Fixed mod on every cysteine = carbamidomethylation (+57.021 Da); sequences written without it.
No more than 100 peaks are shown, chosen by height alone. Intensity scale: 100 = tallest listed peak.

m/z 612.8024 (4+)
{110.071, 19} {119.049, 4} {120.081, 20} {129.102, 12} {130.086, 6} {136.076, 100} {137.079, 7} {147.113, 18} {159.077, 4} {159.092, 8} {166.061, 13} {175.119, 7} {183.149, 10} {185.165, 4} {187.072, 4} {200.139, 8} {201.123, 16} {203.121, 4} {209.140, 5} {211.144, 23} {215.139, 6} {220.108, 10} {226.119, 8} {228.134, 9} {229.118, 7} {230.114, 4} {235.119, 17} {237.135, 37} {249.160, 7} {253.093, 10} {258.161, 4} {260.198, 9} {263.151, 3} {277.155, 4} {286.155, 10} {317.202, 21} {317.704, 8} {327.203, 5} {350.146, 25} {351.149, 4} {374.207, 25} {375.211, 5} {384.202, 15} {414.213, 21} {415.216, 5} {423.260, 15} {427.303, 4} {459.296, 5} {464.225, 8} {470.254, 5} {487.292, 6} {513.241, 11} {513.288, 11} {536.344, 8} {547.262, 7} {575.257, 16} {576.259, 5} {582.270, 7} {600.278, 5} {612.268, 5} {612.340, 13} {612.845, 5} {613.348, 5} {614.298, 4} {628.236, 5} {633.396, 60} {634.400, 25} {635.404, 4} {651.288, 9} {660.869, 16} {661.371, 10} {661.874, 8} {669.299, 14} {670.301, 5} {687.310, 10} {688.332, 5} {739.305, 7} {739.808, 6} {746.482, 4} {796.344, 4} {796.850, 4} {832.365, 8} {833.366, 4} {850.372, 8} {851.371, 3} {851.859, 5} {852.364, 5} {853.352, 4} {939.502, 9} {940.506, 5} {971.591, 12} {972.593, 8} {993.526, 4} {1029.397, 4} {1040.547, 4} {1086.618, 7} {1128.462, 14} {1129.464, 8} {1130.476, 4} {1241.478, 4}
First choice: VHFESSYYDPHDPQIPLYIK (0.99)
Mods: none
Molecular formula: C116H162N26O33
Precursor error: +0.3 ppm
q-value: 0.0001
Taxon: Dehalobacter restrictus
Observed mass: 2447.180 Da
Order not fixed by the main ion series: V1-H2, Y8-D9, P10-H11, P13-Q14
Fragment ions: 147.11 (y_1 +K); 260.20 (y_2 +I); 423.26 (y_3 +Y); 536.34 (y_4 +L); 633.40 (y_5 +P); 317.20 (y_5++); 746.48 (y_6 +I); 971.59 (y_8 +PQ); 1086.62 (y_9 +D); 660.87 (y_11++ +PH); 237.14 (b_2 +VH); 384.20 (b_3 +F); 513.24 (b_4 +E); 600.28 (b_5 +S); 687.31 (b_6 +S); 850.37 (b_7 +Y); 1128.46 (b_9 +YD); 739.31 (b_12++ +PHD); 851.86 (b_14++ +PQ); 129.10 (y_1-H2O); 130.09 (y_1-NH3); 582.27 (b_5-H2O); 669.30 (b_6-H2O); 832.37 (b_7-H2O); 209.14 (a_2); 183.15 (internal IP-CO); 211.14 (internal IP); 226.12 (internal PQ); 235.12 (internal PH); 249.16 (internal LY-CO); 253.09 (internal HD); 277.16 (internal LY); 350.15 (internal DPH); 374.21 (internal PLY); 487.29 (internal IPLY); 575.26 (internal PHDPQ); 110.07 (imm H); 120.08 (imm F); 136.08 (imm Y); 137.08 (imm Y isotope); 317.70 (y_5++ isotope); 351.15 (internal DPH isotope); 375.21 (internal PLY isotope); 576.26 (internal PHDPQ isotope); 634.40 (y_5 isotope); 635.40 (y_5 2nd isotope); 661.37 (y_11++ isotope); 661.87 (y_11++ 2nd isotope); 670.30 (b_6-H2O isotope); 739.81 (b_12++ isotope); 833.37 (b_7-H2O isotope); 851.37 (b_7 isotope); 852.36 (b_14++ isotope); 972.59 (y_8 isotope); 1129.46 (b_9 isotope); 1130.48 (b_9 2nd isotope)

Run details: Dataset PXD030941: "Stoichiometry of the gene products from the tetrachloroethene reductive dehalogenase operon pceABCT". The origin of the sample is Dehalobacter restrictus. Digestion enzyme: trypsin. Recorded with HCD fragmentation (instrument: Orbitrap Exploris 480).